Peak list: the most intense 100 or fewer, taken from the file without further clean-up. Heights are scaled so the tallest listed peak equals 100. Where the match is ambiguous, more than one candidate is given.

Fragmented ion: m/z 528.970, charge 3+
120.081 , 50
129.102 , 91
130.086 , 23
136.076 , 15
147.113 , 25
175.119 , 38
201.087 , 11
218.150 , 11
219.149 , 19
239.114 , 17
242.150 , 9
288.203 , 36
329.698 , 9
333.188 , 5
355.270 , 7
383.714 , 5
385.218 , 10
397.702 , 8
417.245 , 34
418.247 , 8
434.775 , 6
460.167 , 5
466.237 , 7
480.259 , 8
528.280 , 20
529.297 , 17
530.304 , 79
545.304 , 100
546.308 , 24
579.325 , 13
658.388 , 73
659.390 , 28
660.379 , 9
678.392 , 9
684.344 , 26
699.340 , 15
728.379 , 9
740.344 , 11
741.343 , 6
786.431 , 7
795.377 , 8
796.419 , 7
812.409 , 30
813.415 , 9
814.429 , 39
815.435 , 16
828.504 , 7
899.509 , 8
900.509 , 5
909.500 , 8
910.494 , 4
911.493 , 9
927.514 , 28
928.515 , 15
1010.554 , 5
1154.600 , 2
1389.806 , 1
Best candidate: KILAESDGLLQELR
Certainty: 99%
Modifications: none
Formula: C69H121N19O23
Theoretical neutral mass: 1583.8883 Da
Matched intensity: 45%
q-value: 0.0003
Order taken from the database: K1-L3, A4-G8
Labelled peaks:
175.119 y1
288.203 y2
417.245 y3
545.304 y4
658.388 y5
329.698 y5²⁺
355.270 b3
814.429 b8
927.514 b9
796.419 b8-H2O
909.500 b9-H2O
786.431 a8
201.087 internal AE
242.150 internal LQ
418.247 y3 iso1
546.308 y4 iso1
659.390 y5 iso1
815.435 b8 iso1
928.515 b9 iso1
Probable co-eluting peptide: VFQGFFTGR/2 at m/z 529.77, with y3 333.188, y4 480.259, y6 684.344, y7 812.409

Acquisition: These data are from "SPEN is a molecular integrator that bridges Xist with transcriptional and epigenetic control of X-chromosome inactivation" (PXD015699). The sample derives from Mus musculus. Recorded for this sample: material: nuclear extract; extract: GFP-trap immunoprecipitate. Digestion protease: trypsin. Recorded with HCD fragmentation (instrument: Q Exactive HF-X).